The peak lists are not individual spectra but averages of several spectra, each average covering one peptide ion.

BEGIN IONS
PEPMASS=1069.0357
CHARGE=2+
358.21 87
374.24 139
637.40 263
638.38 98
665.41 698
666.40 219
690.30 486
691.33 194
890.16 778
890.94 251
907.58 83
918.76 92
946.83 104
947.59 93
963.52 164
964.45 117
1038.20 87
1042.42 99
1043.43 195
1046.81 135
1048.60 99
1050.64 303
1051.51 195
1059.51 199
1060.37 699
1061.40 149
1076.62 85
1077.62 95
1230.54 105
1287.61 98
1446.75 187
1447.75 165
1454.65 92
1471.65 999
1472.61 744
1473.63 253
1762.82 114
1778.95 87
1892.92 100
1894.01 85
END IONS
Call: [+144.1021]-VGGPPLPSGGLPGTDN[+0.9840]SDQAR (tentative, 50%); or [+144.1021]-VGGPPLPSGGLPGTDNSDQ[+0.9840]AR (tentative, 45%)
Localization is not certain.
Protein match: Oxygen-evolving enhancer protein 3-2, chloroplastic (PSBQ2, Q41932) | Species: Arabidopsis thaliana
Fragment ions, assuming the first: 374.24 y3; 691.33 y6; 1061.40 y10; 1472.61 y15; 890.16 y18(2+); 358.21 b3; 665.41 b6; 963.52 b10; 1076.62 b11; 1230.54 b13; 1446.75 b15; 1043.43 y10-18; 1454.65 y15-18; 1762.82 y18-17; 637.40 a6; 1048.60 a11; 1060.37 precursor-18(2+); 666.40 b6 iso1; 1447.75 b15 iso1; 1473.63 y15 iso1

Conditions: The sample comes from Arabidopsis thaliana. Fragmentation method: CID. Fragment m/z values are accurate only to about 0.5.